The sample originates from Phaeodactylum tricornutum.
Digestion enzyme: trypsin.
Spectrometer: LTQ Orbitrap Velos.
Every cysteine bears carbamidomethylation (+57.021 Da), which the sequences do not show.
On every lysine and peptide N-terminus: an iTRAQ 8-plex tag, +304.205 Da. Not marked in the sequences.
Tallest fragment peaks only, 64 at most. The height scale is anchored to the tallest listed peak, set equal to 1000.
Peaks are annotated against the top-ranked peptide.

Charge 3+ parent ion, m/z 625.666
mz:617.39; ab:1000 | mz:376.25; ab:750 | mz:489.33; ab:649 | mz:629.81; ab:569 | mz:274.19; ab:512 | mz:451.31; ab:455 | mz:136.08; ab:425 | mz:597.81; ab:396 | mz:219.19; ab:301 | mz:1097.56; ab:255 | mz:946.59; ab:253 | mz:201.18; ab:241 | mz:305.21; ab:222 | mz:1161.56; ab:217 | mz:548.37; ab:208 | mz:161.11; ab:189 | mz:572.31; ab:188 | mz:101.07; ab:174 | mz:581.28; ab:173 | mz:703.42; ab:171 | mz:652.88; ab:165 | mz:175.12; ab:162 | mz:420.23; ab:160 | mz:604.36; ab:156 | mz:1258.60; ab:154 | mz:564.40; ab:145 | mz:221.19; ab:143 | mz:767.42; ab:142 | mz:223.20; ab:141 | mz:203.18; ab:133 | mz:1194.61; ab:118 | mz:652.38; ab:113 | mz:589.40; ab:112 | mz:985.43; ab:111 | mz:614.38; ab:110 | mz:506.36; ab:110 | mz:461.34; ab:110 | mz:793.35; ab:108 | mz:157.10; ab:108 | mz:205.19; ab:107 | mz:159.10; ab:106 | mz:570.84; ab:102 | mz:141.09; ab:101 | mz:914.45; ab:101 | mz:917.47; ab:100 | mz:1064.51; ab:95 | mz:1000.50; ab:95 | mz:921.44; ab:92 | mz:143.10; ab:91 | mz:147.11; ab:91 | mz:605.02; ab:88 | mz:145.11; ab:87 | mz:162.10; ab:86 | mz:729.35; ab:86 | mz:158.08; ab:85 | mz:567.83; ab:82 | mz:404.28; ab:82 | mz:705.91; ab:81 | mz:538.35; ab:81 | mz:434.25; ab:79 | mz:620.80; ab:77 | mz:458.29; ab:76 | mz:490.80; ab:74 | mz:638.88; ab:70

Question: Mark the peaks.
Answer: 175.12 y1 | 274.19 y2 | 793.35 y6 | 1064.51 y9 | 1161.56 y10 | 581.28 y10 2+ | 1258.60 y11 | 629.81 y11 2+ | 376.25 b1 | 489.33 b2 | 617.39 b3 | 729.35 y6-CH4SO | 1000.50 y9-CH4SO | 1097.56 y10-CH4SO | 1194.61 y11-CH4SO | 597.81 y11-CH4SO 2+ | 620.80 y11-H2O 2+ | 461.34 a2 | 589.40 a3 | 101.07 imm. Q

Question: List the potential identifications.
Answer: ALQPPGTLEM[Oxidation]QDVR (confidence 99%)

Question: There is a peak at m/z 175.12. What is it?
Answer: The identity of the m/z 175.12 peak is y1: the last residue (R), charge 1+.

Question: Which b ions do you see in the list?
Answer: b1, b2 and b3.

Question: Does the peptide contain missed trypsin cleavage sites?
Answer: None were missed.

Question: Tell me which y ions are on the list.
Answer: y1, y2, y6, y9, y10 and y11.